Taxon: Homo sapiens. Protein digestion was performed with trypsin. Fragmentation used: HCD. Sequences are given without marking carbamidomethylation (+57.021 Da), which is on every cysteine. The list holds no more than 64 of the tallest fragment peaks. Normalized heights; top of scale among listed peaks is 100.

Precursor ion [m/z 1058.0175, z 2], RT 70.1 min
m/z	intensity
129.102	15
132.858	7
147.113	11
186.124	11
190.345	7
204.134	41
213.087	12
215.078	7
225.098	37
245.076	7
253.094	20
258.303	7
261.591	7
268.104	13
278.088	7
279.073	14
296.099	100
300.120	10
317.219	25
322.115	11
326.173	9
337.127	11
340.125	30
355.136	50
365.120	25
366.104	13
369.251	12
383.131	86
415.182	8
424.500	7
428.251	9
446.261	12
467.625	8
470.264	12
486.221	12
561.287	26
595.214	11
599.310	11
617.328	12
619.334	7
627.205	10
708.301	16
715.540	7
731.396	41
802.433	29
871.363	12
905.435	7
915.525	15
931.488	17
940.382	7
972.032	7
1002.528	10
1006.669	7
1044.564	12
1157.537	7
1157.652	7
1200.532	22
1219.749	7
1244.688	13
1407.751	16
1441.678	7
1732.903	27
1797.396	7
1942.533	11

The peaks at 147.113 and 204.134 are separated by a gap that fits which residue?
The step is 57.021; glycine (G) has residue mass 57.021 and matches it.

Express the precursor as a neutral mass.
The expression (m/z − 1.00728) × 2 evaluates to 2114.020 Da.

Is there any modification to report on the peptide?
Yes. Mods: carbamylation on the N-terminus.

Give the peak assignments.
296.099: b2 | 383.131: b3 | 355.136: a3 | 204.134: y2 | 731.396: y7 | 225.098: internal HS | 802.433: y8 | 1732.903: y16 | 561.287: y5 | 317.219: y3 | 365.120: b3-H2O | 1200.532: b10 | 1407.751: y13 | 708.301: b6 | 915.525: y9 | 129.102: y1-H2O | 268.104: a2 | 1244.688: y12 | 1044.564: y10 | 213.087: internal PD | 446.261: y4 | 871.363: b7 | 186.124: y2-H2O | 595.214: b5 | 147.113: y1 | 300.120: internal SPD | 326.173: internal PDL | 428.251: y4-H2O | 415.182: internal GLDE | 245.076: internal DE | 940.382: b8-H2O | 1441.678: b13 | 278.088: b2-H2O | 1157.652: y11

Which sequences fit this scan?
(carb)-DHSPDLYSLELAGLDEIGK (very high)

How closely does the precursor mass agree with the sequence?
Using the theoretical m/z of 1058.0157, one obtains an error of +1.7 ppm.

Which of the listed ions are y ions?
y1, y2, y3, y4, y5, y7, y8, y9, y10, y11, y12, y13 and y16.

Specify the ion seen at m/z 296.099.
The signal at m/z 296.099 is annotated b2: the first 2 residues (DH), charge 1+.

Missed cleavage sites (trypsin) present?
No.